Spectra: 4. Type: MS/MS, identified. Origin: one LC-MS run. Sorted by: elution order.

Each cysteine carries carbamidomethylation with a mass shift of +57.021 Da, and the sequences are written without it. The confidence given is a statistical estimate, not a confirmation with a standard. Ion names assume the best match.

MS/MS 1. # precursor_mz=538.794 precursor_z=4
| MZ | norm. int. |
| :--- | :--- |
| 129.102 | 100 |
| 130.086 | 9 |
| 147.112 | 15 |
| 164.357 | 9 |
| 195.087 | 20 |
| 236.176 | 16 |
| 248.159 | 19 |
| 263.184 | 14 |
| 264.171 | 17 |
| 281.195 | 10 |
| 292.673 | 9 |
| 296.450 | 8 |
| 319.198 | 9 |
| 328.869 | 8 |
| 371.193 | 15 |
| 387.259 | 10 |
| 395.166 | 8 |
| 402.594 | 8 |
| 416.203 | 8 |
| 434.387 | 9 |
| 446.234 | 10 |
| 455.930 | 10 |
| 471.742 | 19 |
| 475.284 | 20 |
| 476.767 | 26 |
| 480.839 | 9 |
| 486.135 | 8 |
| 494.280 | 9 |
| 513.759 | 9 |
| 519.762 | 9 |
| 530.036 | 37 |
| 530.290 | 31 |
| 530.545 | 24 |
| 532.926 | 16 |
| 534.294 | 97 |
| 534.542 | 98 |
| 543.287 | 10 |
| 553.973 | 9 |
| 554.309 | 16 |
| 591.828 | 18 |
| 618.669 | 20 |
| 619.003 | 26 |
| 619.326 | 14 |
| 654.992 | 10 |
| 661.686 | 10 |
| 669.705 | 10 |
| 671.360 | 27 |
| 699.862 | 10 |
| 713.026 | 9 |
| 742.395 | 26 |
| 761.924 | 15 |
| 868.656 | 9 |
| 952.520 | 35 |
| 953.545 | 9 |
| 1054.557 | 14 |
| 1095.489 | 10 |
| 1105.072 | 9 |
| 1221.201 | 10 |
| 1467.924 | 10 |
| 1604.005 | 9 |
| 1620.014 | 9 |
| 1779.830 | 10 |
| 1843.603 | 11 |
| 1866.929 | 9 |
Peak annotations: 147.11 is y1, 248.16 is y2, 319.20 is y3, 543.29 is y5, 671.36 is y6, 742.40 is y7, 952.52 is y9, 476.77 is y9^2+, 761.92 is y14^2+, 553.97 is y15^3+, 618.67 is y17^3+, 129.10 is y1-18, 130.09 is y1-17, 281.20 is b2-18, 475.28 is b4-18, 371.19 is b6-18^2+, 1054.56 is b9-18, 591.83 is b10-18^2+, 534.29 is precursor-18^4+, 534.54 is precursor-17^4+, 195.09 is int(GH), 554.31 is y15^3+ M+1, 619.00 is y17^3+ M+1
Candidate: [+42.0106]-KKGHHEAEIKPLAQSHATK (almost certain)
Modifications: acetylation on the N-terminus
Intensity explained: 57%

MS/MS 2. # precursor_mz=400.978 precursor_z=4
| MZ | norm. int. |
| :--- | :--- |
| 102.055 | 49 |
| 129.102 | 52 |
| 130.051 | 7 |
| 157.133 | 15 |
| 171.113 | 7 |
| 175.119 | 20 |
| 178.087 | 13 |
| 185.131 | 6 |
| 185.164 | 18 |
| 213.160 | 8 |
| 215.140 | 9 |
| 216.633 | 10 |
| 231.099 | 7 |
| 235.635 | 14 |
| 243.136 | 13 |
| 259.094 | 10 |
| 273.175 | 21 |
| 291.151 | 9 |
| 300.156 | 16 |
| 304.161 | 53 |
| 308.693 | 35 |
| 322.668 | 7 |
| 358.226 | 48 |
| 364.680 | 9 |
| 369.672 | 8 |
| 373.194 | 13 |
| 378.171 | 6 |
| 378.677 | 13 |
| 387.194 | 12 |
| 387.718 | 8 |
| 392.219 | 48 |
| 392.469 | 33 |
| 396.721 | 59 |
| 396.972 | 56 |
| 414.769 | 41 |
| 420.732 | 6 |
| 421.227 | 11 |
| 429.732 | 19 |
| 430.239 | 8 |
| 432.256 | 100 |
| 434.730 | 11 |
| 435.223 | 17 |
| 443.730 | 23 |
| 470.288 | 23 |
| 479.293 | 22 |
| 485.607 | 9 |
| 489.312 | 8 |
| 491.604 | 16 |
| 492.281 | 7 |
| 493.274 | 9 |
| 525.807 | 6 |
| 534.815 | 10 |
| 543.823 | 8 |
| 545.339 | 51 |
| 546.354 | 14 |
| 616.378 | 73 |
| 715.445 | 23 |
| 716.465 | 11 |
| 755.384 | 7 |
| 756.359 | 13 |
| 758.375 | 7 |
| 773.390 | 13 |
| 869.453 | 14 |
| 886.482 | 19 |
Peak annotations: 175.12 is y1, 304.16 is y2, 432.26 is y3, 216.63 is y3^2+, 545.34 is y4, 273.18 is y4^2+, 616.38 is y5, 308.69 is y5^2+, 715.45 is y6, 358.23 is y6^2+, 414.77 is y7^2+, 479.29 is y8^2+, 491.60 is y12^3+, 129.10 is b2^2+, 322.67 is b5^2+, 443.73 is b7^2+, 470.29 is y8-18^2+, 378.68 is b6-17^2+, 434.73 is b7-18^2+, 396.72 is precursor-17^4+, 157.13 is int(AL-28), 171.11 is int(VA), 185.13 is int(AL), 185.16 is int(LV-28), 213.16 is int(LV), 215.14 is int(EL-28), 231.10 is int(EE-28), 243.14 is int(EL), 259.09 is int(EE), 102.06 is imm E, 396.97 is precursor-17^4+ M+1
Candidate: KKEEEELVALKER (almost certain)
Modifications: none
Intensity explained: 69%

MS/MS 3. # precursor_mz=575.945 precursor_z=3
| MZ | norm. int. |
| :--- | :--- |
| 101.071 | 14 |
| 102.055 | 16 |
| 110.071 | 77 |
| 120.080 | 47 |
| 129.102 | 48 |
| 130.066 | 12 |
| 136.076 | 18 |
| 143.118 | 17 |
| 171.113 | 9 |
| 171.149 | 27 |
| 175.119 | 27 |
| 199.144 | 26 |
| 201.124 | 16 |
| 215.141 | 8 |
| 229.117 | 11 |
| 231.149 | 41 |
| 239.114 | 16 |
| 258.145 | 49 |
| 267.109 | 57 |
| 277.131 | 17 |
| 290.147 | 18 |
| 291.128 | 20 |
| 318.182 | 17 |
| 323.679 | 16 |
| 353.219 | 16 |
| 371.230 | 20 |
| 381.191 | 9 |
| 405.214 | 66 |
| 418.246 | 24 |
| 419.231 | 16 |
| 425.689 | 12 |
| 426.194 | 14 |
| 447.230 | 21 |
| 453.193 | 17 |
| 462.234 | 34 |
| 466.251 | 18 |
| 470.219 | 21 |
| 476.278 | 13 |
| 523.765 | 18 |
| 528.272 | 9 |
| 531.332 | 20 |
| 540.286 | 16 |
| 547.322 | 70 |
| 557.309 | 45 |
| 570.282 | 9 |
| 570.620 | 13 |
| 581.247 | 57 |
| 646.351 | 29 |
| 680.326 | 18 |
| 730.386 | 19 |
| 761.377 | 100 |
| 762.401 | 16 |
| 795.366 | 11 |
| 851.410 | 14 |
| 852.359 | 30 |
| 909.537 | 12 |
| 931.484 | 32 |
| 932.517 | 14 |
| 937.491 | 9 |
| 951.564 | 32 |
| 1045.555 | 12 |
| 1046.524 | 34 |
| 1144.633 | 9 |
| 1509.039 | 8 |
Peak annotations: 175.12 is y1, 290.15 is y2, 418.25 is y3, 531.33 is y4, 646.35 is y5, 323.68 is y5^2+, 761.38 is y6, 381.19 is y6^2+, 931.48 is y8, 466.25 is y8^2+, 1046.52 is y9, 523.77 is y9^2+, 267.11 is b2, 453.19 is b3, 581.25 is b4, 291.13 is b4^2+, 680.33 is b5, 852.36 is b7, 239.11 is a2, 143.12 is int(GL-28), 171.11 is int(GL), 201.12 is int(LD-28), 229.12 is int(LD), 101.07 is imm Q, 102.06 is imm E, 110.07 is imm H
Candidate: HEWQVN[+0.9840]GLDDIKDR (almost certain)
Modifications: deamidation on N6
Intensity explained: 45%

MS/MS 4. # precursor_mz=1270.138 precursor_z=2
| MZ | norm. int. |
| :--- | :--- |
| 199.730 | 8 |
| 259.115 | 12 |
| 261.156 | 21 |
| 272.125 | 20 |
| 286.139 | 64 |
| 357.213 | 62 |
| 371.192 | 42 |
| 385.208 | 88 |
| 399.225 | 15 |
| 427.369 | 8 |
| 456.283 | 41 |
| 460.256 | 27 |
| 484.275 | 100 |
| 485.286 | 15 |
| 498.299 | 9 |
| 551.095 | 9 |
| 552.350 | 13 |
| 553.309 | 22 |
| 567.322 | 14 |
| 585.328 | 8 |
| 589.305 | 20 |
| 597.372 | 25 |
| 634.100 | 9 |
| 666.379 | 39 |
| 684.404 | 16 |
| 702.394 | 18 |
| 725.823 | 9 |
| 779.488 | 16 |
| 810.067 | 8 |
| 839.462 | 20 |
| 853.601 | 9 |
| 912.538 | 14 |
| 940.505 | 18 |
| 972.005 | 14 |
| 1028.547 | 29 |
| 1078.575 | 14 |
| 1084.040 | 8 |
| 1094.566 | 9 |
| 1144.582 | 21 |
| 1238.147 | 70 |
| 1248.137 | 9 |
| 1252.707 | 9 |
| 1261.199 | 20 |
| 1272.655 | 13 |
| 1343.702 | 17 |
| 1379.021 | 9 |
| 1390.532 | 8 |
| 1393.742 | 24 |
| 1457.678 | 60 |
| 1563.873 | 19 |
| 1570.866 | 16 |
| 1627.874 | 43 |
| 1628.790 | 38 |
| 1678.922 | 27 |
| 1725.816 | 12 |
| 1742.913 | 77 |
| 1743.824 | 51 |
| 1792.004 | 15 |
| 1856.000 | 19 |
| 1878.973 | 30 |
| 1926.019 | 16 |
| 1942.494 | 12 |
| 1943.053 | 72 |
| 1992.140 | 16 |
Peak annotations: 261.16 is y2, 460.26 is y4, 1457.68 is y13, 286.14 is b3, 385.21 is b4, 484.28 is b5, 684.40 is b7, 666.38 is b7-18, 357.21 is a4, 456.28 is a5, 1238.15 is precursor-64^2+, 272.13 is int(GDV), 371.19 is int(GDVV), 399.23 is int(IDGI)
Candidate: IGDVVLSIDGINAQGM[+15.9949]THLEAQNK (highly likely)
Modifications: oxidation on M16
Intensity explained: 41%

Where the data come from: Sample origin: Homo sapiens. The protease used was trypsin. The data were collected using HCD fragmentation.